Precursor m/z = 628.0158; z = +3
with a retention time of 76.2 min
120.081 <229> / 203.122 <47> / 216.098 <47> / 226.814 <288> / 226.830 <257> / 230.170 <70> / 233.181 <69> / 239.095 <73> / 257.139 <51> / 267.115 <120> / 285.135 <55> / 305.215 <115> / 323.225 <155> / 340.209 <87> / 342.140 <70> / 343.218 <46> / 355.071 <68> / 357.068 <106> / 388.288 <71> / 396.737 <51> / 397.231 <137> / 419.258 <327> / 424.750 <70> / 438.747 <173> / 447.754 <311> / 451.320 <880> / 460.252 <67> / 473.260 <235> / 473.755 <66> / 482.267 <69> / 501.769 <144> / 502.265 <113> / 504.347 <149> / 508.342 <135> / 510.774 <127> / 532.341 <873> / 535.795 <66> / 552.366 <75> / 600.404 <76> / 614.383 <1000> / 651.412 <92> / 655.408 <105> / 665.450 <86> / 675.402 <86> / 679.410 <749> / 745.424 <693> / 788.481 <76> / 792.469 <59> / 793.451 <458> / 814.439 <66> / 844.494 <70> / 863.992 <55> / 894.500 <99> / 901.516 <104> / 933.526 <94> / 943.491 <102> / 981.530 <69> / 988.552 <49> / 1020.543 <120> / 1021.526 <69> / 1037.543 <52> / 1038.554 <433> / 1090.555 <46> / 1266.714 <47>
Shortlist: {"(+304.21)-NLFNTSGVMYK(+304.21)": "99%"}
PTMs: a TMTpro tag on the N-terminus and a TMTpro tag on K11
Monoisotopic mass: 1881.0316 Da
Bond coverage: 10 of 10
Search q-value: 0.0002
Source protein: Putative arsenate reductase (Bd0355, Q6MQV1)
Marked peaks: 451.320 y1+, 614.383 y2+, 745.424 y3+, 844.494 y4+, 901.516 y5+, 988.552 y6+, 419.258 b1+, 532.341 b2+, 679.410 b3+, 793.451 b4+, 894.500 b5+, 981.530 b6+, 1038.554 b7+, 1020.543 b7-H2O+, 1021.526 b7-NH3+, 504.347 a2+, 651.412 a3+, 216.098 NT internal, 120.081 Imm-F, 305.215 cleaved tag

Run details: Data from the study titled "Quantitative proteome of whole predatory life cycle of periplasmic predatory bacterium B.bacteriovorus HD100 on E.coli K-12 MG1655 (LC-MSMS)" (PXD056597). The biological material was derived from Bdellovibrio bacteriovorus HD100. Sample details: strain: HD100 and K-12 MG1655; material: cell pellet; genotype: wild type; medium: Ca/HEPES buffer. The peptides come from proteins digested with trypsin. The measurements were made on Orbitrap Fusion Lumos.